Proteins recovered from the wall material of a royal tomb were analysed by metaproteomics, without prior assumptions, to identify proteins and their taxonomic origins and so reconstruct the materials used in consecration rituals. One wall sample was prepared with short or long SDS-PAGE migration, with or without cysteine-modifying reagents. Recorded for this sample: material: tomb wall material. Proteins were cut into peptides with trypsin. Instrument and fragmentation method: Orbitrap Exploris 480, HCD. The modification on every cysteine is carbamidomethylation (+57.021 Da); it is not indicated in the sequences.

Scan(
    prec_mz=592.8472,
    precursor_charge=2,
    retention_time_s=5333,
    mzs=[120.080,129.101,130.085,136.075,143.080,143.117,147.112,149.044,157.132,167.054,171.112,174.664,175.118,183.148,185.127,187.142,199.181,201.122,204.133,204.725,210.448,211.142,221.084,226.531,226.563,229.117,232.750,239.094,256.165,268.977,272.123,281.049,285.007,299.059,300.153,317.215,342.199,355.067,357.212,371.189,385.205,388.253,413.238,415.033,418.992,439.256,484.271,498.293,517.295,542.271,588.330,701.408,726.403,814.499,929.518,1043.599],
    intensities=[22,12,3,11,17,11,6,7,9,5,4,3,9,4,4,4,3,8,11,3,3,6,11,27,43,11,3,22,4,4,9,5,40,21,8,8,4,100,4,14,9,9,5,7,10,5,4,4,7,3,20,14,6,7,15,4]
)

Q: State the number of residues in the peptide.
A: Number of residues: 12.

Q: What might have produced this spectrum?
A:
* AALDLIAEAIGK (99%)

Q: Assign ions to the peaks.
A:
ion	m/z
y1	147.112
y2	204.133
y3	317.215
y4	388.253
y5	517.295
y6	588.330
y7	701.408
y8	814.499
y9	929.518
b2	143.080
b3	256.165
b4	371.189
b5	484.271
y1-H2O	129.101
y1-NH3	130.085
y7-H2O++	342.199
int AEA	272.123
int ALD	300.153
int IAEA	385.205
int ALDL	413.238

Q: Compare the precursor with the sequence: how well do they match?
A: The deviation from the calculated m/z of 592.8479 is -1.2 ppm.

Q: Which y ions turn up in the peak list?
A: y1, y2, y3, y4, y5, y6, y7, y8 and y9.

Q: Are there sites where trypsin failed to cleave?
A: No, none.